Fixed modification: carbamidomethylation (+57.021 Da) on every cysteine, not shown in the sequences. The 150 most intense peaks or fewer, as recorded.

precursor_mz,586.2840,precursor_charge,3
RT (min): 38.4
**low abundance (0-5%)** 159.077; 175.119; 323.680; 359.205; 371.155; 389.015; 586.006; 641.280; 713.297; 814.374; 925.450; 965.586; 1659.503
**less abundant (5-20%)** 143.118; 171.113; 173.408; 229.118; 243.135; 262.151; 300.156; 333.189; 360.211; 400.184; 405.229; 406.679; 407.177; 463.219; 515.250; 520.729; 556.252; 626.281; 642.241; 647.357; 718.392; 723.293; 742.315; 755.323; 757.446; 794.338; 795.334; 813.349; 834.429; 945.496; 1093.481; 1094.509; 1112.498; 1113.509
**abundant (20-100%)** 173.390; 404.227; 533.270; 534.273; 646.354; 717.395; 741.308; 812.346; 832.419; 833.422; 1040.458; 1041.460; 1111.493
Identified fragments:
  175.119 y(1)+
  262.151 y(2)+
  333.189 y(3)+
  404.227 y(4)+
  533.270 y(5)+
  646.354 y(6)+
  323.680 y(6)++
  717.395 y(7)+
  832.419 y(8)+
  945.496 y(9)+
  171.113 b(2)+
  400.184 b(5)+
  626.281 b(7)+
  741.308 b(8)+
  812.346 b(9)+
  1040.458 b(11)+
  1111.493 b(12)+
  723.293 b(8)-H2O+
  794.338 b(9)-H2O+
  1093.481 b(12)-H2O+
  143.118 a(2)+
  159.077 int. AS
  229.118 int. ID
  243.135 int. LE
  300.156 int. DAI
  641.280 int. PEDAID
  405.229 y(4)+ isotope
  534.273 y(5)+ isotope
  647.357 y(6)+ isotope
  718.392 y(7)+ isotope
  742.315 b(8)+ isotope
  795.334 b(9)-H2O+ isotope
  813.349 b(9)+ isotope
  833.422 y(8)+ isotope
  834.429 y(8)+ 2nd isotope
  1041.460 b(11)+ isotope
  1112.498 b(12)+ isotope
  1113.509 b(12)+ 2nd isotope
Interpretation: VADGGPEDAIDALEAASR (0.99)
PTMs: none
Elemental formula: C72H117N21O30
Mass error: +1.5 ppm
Share of listed intensity explained: 81%
Backbone bonds with an ion: 13 of 17
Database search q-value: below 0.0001
Protein: Succinate-semialdehyde dehydrogenase [NADP(+)] GabD (gabD2, A0A0D8FTL2)
Location: 47-64
Protein's organism: Ferrimicrobium acidiphilum
Specificity: one end was not made by the enzyme
Order not fixed by the main ion series: V1-A2, D3-G5, P6-E7

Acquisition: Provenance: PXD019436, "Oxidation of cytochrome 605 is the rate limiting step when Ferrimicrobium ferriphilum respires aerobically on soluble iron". Sample from Ferrimicrobium acidiphilum DSM 19497. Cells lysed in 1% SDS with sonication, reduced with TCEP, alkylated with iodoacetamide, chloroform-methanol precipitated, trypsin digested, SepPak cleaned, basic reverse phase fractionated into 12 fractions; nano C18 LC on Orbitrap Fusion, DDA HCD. Sample conditions: run type: fraction series; strain: DSM 19497; material: cells; fraction: basic reverse phase fraction 05. Digestion of the proteins employed trypsin. MS2 spectra: HCD, acquired on Orbitrap Fusion.